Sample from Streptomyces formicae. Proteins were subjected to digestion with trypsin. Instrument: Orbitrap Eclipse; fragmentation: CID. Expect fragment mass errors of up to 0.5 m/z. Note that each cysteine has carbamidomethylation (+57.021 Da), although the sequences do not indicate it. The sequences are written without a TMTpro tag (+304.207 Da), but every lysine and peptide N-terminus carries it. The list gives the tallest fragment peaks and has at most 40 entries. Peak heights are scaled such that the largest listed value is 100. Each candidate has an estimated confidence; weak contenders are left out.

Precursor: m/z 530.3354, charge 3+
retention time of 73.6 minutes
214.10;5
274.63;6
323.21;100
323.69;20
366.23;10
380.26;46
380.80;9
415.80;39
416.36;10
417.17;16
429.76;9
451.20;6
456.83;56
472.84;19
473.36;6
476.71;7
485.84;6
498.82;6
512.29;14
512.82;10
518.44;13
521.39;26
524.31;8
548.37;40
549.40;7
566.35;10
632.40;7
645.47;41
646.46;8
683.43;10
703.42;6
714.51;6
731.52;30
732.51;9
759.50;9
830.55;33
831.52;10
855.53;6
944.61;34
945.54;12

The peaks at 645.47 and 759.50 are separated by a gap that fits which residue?
Gap: 114.03 | Match: asparagine (N) | Residue mass: 114.04

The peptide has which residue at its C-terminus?
Lysine (K)

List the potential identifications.
1. LDVVVNPPK (confidence 0.99)

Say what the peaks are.
y2^2+	274.63
y3^2+	323.21
b4^2+	366.23
y4^2+	380.26
b5^2+	415.80
y5^2+	429.76
y1	451.20
b6^2+	472.84
b7-H2O^2+	512.29
b7^2+	521.39
precursor-H2O^3+	524.31
y2	548.37
y2 isotope	549.40
b3	632.40
y3	645.47
y3 isotope	646.46
b4	731.52
b4 isotope	732.51
y4	759.50
b5	830.55
b5 isotope	831.52
b6	944.61
b6 isotope	945.54

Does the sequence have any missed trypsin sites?
No.